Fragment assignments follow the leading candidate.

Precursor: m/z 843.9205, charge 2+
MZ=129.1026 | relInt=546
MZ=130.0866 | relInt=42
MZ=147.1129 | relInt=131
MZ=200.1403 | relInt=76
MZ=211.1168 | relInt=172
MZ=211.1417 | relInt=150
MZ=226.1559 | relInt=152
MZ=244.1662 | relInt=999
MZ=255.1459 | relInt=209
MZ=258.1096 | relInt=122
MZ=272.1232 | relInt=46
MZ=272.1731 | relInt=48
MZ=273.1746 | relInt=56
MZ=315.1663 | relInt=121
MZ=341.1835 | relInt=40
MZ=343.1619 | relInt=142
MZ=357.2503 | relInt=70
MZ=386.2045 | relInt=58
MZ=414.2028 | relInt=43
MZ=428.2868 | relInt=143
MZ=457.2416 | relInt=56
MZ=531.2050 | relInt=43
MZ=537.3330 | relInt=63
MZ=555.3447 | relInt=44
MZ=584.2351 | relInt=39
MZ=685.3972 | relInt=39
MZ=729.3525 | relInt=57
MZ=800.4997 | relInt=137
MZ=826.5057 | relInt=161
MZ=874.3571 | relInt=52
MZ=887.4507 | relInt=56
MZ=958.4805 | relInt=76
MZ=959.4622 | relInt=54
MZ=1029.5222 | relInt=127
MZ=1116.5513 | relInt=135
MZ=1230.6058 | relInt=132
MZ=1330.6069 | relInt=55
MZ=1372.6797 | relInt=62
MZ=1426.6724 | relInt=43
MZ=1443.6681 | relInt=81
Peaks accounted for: 147.11 y1+ +K; 244.17 y2+ +P; 357.25 y3+ +L; 428.29 y4+ +A; 685.40 y7+ +AAD; 887.45 y9+ +SD; 958.48 y10+ +A; 1029.52 y11+ +A; 1116.55 y12+ +S; 1230.61 y13+ +N; 1372.68 y15+ +AA; 200.14 b2+ +AK; 315.17 b3+ +D; 386.20 b4+ +A; 457.24 b5+ +A; 729.35 b8+ +NSA; 1330.61 b15+; 1443.67 b16+ +L; 129.10 y1-H2O+; 130.09 y1-NH3+; 226.16 y2-H2O+; 258.11 DAA internal
Peptide: AKDAANSAASDAADALPK (secure)
Monoisotopic mass: 1685.8220 Da; Precursor mass error: +2.6 ppm; Explained intensity: 68%; Cleavages seen: 13 of 17; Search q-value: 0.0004; Precursor neutral mass: 1685.826 Da

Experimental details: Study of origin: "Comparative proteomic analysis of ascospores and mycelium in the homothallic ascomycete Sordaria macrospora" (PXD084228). The material is from Sordaria macrospora. The sample: genotype: wild type; medium: SWG medium. Digestion of the proteins employed trypsin. MS/MS on Q Exactive HF, fragmentation by HCD.